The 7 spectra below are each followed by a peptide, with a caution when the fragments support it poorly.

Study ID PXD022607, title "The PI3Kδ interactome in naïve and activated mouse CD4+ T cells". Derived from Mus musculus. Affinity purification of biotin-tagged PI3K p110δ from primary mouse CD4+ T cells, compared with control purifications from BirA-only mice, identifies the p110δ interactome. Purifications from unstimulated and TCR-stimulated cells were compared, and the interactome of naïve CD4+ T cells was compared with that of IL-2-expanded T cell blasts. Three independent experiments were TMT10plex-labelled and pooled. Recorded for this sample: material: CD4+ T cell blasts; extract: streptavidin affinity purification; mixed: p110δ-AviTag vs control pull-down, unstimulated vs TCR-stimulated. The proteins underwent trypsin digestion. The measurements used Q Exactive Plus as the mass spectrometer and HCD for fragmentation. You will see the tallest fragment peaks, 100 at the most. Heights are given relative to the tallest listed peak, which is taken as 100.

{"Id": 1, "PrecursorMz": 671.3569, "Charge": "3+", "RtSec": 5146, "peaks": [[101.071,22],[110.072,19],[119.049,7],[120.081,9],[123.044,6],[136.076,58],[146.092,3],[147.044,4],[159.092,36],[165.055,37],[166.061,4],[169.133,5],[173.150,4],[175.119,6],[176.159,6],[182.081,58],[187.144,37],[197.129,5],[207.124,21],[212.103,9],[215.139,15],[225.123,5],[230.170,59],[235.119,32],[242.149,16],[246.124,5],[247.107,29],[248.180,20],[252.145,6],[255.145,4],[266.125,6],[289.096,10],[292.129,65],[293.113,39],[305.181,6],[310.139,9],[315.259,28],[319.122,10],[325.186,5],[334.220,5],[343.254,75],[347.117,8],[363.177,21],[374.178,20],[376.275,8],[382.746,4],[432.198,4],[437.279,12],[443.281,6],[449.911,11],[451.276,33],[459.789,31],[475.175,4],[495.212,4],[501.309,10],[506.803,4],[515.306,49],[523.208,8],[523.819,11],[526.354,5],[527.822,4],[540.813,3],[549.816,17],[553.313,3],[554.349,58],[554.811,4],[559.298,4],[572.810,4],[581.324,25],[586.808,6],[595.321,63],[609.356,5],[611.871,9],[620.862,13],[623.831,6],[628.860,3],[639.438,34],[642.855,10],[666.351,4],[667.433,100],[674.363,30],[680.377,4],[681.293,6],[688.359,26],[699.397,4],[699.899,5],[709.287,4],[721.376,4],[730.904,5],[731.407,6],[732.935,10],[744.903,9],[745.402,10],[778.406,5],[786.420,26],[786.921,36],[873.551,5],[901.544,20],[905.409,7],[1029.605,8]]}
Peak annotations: 182.081 is y1 | 310.139 is y2 | 343.254 is b1 | 554.349 is b3 | 667.433 is b4 | 901.544 is b6 | 451.276 is b6(2+) | 1029.605 is b7 | 515.306 is b7(2+) | 595.321 is b8(2+) | 688.359 is b9(2+) | 744.903 is b10(2+) | 292.129 is y2-H2O | 293.113 is y2-NH3 | 586.808 is b8-NH3(2+) | 786.420 is b11-H2O(2+) | 315.259 is a1 | 526.354 is a3 | 639.438 is a4 | 873.551 is a6 | 187.144 is LT-CO internal | 197.129 is LT-H2O internal | 207.124 is PH-CO internal | 212.103 is PN internal | 215.139 is LT internal | 235.119 is PH internal | 242.149 is LQ internal | 266.125 is HQ internal | 289.096 is QC(cam) internal | 319.122 is C(cam)W-CO internal | 325.186 is PNI internal | 347.117 is C(cam)W internal | 363.177 is PHQ internal | 475.175 is QC(cam)W internal | 523.208 is PHQC(cam) internal | 559.298 is PNIPH internal | 709.287 is PHQC(cam)W internal | 101.071 is imm. Q | 110.072 is imm. H | 136.076 is imm. Y | 159.092 is imm. W | 230.170 is whole tag | 745.402 is b10(2+)+i | 786.921 is b11-H2O(2+)+i
Putative IDs:
1. (tmt)-LPNIPHQC(cam)WLTLQY [0.99]

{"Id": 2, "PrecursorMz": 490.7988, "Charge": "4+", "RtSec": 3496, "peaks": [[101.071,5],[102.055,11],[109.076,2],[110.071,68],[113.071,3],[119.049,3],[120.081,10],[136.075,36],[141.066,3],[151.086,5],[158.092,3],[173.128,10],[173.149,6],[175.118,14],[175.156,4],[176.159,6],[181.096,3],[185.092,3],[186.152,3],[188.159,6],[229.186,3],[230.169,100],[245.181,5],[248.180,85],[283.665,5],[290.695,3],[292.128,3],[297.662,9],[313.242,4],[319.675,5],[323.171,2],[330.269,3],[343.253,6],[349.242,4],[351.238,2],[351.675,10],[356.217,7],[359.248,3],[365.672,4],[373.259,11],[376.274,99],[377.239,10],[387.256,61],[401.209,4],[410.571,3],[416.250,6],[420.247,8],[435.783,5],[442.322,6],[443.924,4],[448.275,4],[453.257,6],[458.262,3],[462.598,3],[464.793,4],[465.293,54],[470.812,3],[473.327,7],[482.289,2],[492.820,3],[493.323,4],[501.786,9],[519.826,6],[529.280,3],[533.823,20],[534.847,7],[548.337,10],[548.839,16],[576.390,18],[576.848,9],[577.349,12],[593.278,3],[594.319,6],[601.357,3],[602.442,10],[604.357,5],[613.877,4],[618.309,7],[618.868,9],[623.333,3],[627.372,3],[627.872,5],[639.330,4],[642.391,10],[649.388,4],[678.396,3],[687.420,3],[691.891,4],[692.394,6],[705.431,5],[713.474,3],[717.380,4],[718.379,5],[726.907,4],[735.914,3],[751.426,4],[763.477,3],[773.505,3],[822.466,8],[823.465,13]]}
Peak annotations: 376.274 is y1 | 245.181 is y2(2+) | 576.390 is y3 | 705.431 is y4 | 416.250 is b1 | 773.505 is b2 | 387.256 is b2(2+) | 435.783 is b3(2+) | 548.337 is b5(2+) | 576.848 is b6(2+) | 627.372 is b7(2+) | 691.891 is b8(2+) | 359.248 is y1-NH3 | 687.420 is y4-H2O | 323.171 is PPQ internal | 101.071 is imm. Q | 102.055 is imm. E | 230.169 is whole tag | 548.839 is b5(2+)+i | 577.349 is b6(2+)+i | 627.872 is b7(2+)+i | 692.394 is b8(2+)+i
Putative IDs:
1. (tmt)-WK(tmt)PPQGTESIK(tmt) isolated at M+2 [0.99]

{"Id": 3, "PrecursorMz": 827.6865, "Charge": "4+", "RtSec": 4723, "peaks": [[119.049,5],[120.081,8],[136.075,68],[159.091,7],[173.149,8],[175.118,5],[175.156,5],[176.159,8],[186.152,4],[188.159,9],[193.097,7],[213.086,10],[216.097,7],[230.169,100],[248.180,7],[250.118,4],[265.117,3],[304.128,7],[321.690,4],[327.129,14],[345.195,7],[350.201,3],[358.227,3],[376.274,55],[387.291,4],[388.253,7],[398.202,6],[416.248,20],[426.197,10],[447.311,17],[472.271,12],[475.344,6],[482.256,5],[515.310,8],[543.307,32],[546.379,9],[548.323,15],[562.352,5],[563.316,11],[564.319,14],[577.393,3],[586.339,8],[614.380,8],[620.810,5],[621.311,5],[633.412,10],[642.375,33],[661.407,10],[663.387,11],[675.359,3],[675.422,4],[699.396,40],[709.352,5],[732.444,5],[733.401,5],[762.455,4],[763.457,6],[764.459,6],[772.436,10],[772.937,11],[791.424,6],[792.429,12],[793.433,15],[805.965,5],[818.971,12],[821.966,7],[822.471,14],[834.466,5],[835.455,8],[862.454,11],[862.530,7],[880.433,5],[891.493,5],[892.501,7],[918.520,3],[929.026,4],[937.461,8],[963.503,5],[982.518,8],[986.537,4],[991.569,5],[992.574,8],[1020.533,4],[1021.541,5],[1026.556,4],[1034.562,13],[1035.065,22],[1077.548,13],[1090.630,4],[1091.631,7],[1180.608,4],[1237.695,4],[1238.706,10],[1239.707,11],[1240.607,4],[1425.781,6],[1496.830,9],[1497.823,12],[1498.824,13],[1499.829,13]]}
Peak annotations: none
Putative IDs: none found

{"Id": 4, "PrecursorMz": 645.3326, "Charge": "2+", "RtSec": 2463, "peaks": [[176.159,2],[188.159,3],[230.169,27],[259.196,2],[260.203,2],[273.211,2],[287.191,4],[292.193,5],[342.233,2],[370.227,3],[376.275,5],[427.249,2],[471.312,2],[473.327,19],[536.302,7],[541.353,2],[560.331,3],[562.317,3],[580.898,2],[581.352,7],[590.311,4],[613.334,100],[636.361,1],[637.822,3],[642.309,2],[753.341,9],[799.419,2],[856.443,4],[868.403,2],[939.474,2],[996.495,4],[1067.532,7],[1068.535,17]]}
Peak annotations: 376.275 is y1 | 473.327 is y2 | 636.361 is y3 | 799.419 is y4 | 856.443 is y5 | 287.191 is b1 | 939.474 is y6-CH4SO | 370.227 is b2-CH4SO | 427.249 is b3-CH4SO | 590.311 is b4-CH4SO | 753.341 is b5-CH4SO | 259.196 is a1 | 613.334 is precursor-CH4SO(2+) | 230.169 is whole tag
Putative IDs:
1. (tmt)-GM(ox)GYM(diox)PK(tmt) [0.40]

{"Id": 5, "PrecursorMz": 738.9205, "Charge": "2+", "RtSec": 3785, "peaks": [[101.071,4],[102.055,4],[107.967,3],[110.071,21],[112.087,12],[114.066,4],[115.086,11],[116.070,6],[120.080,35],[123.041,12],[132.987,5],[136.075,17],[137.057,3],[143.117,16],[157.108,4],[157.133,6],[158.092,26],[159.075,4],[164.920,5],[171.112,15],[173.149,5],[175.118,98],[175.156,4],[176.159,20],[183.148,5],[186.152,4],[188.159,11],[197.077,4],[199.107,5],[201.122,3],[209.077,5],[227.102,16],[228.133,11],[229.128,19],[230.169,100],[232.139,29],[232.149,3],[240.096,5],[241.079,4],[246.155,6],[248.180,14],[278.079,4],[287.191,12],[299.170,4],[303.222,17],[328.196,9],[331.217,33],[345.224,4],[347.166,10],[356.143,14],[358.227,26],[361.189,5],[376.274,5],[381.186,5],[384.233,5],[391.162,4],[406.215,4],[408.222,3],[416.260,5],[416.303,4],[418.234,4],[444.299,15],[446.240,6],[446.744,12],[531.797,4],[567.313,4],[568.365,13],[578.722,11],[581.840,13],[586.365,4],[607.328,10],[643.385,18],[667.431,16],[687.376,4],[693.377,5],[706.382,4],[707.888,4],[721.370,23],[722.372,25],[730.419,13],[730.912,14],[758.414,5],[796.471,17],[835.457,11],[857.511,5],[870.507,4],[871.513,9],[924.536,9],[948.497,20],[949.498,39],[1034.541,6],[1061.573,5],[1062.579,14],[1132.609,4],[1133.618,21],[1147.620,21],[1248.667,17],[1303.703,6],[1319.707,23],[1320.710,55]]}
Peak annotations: 175.118 is y1 | 246.155 is y2 | 345.224 is y3 | 416.260 is y4 | 586.365 is y6 | 643.385 is y7 | 870.507 is y9 | 331.217 is b1 | 444.299 is b2 | 607.328 is b3 | 721.370 is b4 | 948.497 is b7 | 1061.573 is b8 | 1132.609 is b9 | 157.108 is y1-H2O | 158.092 is y1-NH3 | 229.128 is y2-NH3 | 328.196 is y3-NH3 | 303.222 is a1 | 416.303 is a2 | 693.377 is a4 | 228.133 is LGG internal | 299.170 is GGLA internal | 391.162 is LM(diox)N internal | 112.087 is imm. R-NH3 | 230.169 is whole tag
Putative IDs:
1. (tmt)-TLM(diox)NLGGLAVAR [0.90]

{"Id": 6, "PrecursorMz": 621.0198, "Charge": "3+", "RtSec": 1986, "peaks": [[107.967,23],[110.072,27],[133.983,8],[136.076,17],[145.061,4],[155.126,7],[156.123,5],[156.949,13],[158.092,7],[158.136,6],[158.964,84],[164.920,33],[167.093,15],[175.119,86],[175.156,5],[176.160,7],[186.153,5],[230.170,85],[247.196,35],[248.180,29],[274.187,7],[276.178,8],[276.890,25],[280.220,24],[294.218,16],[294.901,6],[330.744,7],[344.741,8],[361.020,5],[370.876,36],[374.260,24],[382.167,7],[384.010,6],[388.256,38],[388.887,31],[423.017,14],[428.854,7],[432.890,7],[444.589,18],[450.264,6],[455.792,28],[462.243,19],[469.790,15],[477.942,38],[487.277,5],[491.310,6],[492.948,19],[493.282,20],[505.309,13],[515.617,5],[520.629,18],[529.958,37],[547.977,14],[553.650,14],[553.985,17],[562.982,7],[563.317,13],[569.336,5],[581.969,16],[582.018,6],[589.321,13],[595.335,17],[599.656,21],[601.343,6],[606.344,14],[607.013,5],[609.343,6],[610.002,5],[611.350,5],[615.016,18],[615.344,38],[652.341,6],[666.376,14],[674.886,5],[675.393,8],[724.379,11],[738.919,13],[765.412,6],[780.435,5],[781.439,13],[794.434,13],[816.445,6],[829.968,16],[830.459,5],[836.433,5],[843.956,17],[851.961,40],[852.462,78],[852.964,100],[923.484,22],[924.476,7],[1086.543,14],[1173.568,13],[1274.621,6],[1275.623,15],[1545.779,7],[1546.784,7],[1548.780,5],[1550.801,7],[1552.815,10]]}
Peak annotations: 175.119 is y1 | 274.187 is y2 | 724.379 is y5 | 923.484 is y7 | 462.243 is y7(2+) | 1086.543 is y8 | 1173.568 is y9 | 1274.621 is y10 | 294.218 is b1(2+) | 344.741 is b2(2+) | 388.256 is b3(2+) | 469.790 is b4(2+) | 505.309 is b5(2+) | 569.336 is b6(2+) | 666.376 is b7(2+) | 794.434 is b9(2+) | 158.092 is y1-NH3 | 615.016 is precursor-H2O(3+) | 615.344 is precursor-NH3(3+) | 110.072 is imm. H | 136.076 is imm. Y | 230.170 is whole tag
Putative IDs:
1. (tmt)-K(tmt)TSYAQH(cam)QQVR [0.90]

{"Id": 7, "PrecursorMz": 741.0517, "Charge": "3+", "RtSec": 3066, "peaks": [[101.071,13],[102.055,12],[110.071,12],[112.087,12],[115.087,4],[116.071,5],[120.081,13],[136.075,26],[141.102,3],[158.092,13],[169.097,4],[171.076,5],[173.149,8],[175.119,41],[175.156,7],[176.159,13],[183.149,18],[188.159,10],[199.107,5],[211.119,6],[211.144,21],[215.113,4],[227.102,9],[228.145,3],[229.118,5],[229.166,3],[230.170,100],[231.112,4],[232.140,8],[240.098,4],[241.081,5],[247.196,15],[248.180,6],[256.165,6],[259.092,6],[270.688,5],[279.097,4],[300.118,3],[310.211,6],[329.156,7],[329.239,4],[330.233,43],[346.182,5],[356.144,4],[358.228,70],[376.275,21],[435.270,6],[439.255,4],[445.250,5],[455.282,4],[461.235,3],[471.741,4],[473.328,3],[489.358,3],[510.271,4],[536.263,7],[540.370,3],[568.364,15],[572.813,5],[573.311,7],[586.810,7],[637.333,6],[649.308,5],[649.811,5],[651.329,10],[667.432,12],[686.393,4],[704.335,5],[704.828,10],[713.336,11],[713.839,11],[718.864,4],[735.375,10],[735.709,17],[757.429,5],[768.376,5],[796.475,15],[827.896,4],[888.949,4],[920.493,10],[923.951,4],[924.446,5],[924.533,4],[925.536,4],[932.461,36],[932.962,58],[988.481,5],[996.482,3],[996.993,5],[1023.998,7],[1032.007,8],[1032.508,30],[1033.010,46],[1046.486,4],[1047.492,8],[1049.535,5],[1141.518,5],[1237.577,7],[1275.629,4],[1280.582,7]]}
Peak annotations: 175.119 is y1 | 232.140 is y2 | 346.182 is y3 | 445.250 is y4 | 573.311 is y5 | 686.393 is y6 | 757.429 is y7 | 920.493 is y8 | 1049.535 is y9 | 649.308 is y11(2+) | 713.336 is y12(2+) | 932.461 is y16(2+) | 358.228 is b1 | 455.282 is b2 | 568.364 is b3 | 667.432 is b4 | 796.475 is b5 | 924.533 is b6 | 158.092 is y1-NH3 | 215.113 is y2-NH3 | 329.156 is y3-NH3 | 1032.508 is y9-NH3 | 1280.582 is y11-NH3 | 704.335 is y12-H2O(2+) | 704.828 is y12-NH3(2+) | 923.951 is y16-NH3(2+) | 330.233 is a1 | 540.370 is a3 | 735.375 is precursor-NH3(3+) | 310.211 is PLV internal | 439.255 is PLVE internal | 101.071 is imm. Q | 102.055 is imm. E | 112.087 is imm. R-NH3 | 136.075 is imm. Y | 230.170 is whole tag | 649.811 is y11(2+)+i | 713.839 is y12(2+)+i | 735.709 is precursor-NH3(3+)+i | 924.446 is y16-NH3(2+)+i | 925.536 is b6+i | 932.962 is y16(2+)+i
Putative IDs:
1. (tmt)-QPLVEQPEEYALQVNGR plus a sodium ion in place of a proton (+21.982 Da), site not determined [0.90]